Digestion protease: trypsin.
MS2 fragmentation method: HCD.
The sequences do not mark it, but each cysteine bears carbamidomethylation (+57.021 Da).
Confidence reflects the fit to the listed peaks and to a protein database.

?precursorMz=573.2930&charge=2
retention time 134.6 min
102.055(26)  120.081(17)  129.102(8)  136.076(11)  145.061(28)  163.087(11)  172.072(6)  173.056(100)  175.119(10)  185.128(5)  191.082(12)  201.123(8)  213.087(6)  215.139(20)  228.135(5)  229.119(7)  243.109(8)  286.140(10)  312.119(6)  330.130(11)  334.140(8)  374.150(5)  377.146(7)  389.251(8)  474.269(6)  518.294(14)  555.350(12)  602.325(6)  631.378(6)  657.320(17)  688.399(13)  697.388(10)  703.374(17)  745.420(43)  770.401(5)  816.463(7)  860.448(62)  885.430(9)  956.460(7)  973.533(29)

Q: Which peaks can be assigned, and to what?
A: 175.119 [y(1) +R] | 389.251 [y(3) +TL] | 518.294 [y(4) +E] | 631.378 [y(5) +L] | 688.399 [y(6) +G] | 745.420 [y(7) +G] | 860.448 [y(8) +D] | 973.533 [y(9) +I] | 173.056 [b(1) +[Carbamyl]-E] | 286.140 [b(2) +I] | 145.061 [a(1)] | 201.123 [internal ID-CO] | 215.139 [internal TL] | 228.135 [internal GGL] | 229.119 [internal ID] | 102.055 [E immonium]

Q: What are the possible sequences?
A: [Carbamyl]-EIDGGLETLR
Probability: 0.99